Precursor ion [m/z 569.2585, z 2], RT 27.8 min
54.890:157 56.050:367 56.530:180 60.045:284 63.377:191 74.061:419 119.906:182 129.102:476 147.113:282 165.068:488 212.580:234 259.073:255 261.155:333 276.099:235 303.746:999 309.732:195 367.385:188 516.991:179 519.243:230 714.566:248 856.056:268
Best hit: M[Oxidation]QTLEEENK
Estimated confidence: firm, 99%
Modifications: oxidation on M1
Monoisotopic mass: 1136.5020 Da
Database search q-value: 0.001
Protein match: Cell shape-determining protein MreC (mreC, A0A3F3H172)
Ion assignments: 147.113 -> y1, 261.155 -> y2, 519.243 -> y4, 276.099 -> b2, 129.102 -> y1-H2O, 259.073 -> b2-NH3, 74.061 -> immonium T

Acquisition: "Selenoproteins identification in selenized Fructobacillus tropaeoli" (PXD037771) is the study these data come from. Material from Fructobacillus tropaeoli was analysed. The sample: strain: CRL 2034; material: cell-free extract; medium: MRSf; time: 24 h growth; extract: size-exclusion chromatography selenium peak fraction, trypsin digest. Peptides were generated by digestion with trypsin. The measurements used Q Exactive HF as the mass spectrometer and HCD for fragmentation.